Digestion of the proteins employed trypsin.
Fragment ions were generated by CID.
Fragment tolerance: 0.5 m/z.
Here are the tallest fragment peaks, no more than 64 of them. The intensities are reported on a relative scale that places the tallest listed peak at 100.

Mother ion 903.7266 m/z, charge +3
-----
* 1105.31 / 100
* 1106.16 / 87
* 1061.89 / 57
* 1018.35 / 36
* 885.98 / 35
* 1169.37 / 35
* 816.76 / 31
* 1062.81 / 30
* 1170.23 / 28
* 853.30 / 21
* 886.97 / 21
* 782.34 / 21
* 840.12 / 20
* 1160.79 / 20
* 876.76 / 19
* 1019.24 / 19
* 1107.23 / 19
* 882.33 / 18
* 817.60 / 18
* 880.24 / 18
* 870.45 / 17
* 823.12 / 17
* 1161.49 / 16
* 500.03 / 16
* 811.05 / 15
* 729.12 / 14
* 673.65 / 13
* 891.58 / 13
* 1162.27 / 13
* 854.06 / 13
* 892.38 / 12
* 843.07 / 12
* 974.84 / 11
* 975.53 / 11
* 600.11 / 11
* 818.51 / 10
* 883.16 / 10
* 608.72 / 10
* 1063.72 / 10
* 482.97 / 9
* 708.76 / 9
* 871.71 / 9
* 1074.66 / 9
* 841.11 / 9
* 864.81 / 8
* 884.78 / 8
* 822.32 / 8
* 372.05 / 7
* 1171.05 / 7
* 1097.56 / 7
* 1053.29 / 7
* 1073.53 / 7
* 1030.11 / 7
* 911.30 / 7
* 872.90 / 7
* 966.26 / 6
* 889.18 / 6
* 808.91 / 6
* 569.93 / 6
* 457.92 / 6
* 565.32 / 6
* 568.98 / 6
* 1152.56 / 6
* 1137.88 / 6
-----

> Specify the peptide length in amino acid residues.
The peptide is 27 residues long.

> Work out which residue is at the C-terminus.
R, that is, arginine.

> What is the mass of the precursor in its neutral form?
2708.158 Da, i.e. (m/z − 1.00728) × 3.

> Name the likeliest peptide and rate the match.
GGEQQSSSQDAAM[+15.9949]AESSGAANPEAEKR [very strong]

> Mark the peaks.
y22 2+ at 1105.31; y21 2+ at 1061.89; y20 2+ at 1018.35; y23 2+ at 1169.37; y17 2+ at 853.30; b5 at 500.03; y19 2+ at 974.84; y14 2+ or y21 3+ at 708.76; y26 3+ at 884.78; b4 at 372.05; y18 2+ at 911.30; y16-H2O 2+ at 808.91; y8 2+ at 457.92; y11 2+ at 565.32

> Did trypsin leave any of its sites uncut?
1, C-terminal to K26.

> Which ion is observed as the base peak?
The peak at m/z 1105.31 is y22 2+: the last 22 residues (SSSQDAAMAESSGAANPEAEKR), charge 2+.

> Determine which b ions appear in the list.
b4 and b5.

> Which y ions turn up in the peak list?
y8, y11, y17, y18, y19, y20, y21, y22, y23 and y26.